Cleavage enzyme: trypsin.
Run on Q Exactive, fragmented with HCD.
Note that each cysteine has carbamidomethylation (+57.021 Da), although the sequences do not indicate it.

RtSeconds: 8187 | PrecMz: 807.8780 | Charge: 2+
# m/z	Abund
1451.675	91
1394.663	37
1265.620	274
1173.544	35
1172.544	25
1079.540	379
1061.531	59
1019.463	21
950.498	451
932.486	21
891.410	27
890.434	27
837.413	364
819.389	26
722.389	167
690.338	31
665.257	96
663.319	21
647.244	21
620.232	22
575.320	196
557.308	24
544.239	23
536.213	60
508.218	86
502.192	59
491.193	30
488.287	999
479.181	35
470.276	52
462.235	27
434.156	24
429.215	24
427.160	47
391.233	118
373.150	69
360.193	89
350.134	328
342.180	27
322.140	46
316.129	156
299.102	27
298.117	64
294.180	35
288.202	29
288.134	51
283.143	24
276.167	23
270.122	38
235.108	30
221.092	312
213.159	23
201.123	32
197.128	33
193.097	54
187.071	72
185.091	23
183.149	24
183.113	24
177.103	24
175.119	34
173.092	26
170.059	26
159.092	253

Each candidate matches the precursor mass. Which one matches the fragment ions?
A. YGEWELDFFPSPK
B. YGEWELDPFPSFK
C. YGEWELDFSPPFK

Option C.

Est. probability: 99%
Identified fragments: immonium W at 159.092; int SP at 185.091; int GE at 187.071; a2 at 193.097; b2 at 221.092; int FS at 235.108; int EW-CO at 288.134; y2 at 294.180; int EW-H2O at 298.117; int EW at 316.129; a3 at 322.140; int PPF at 342.180; b3 at 350.134; int GEW at 373.150; y3 at 391.233; int WEL at 429.215; y4-H2O at 470.276; y4 at 488.287; int GEWE at 502.192; a4 at 508.218; b4 at 536.213; int WELD at 544.239; y5-H2O at 557.308; y5 at 575.320; b5-H2O at 647.244; b5 at 665.257; y6 at 722.389; y7 at 837.413; y8-H2O at 932.486; y8 at 950.498; y9-H2O at 1061.531; y9 at 1079.540; y10 at 1265.620; y11 at 1394.663; y12 at 1451.675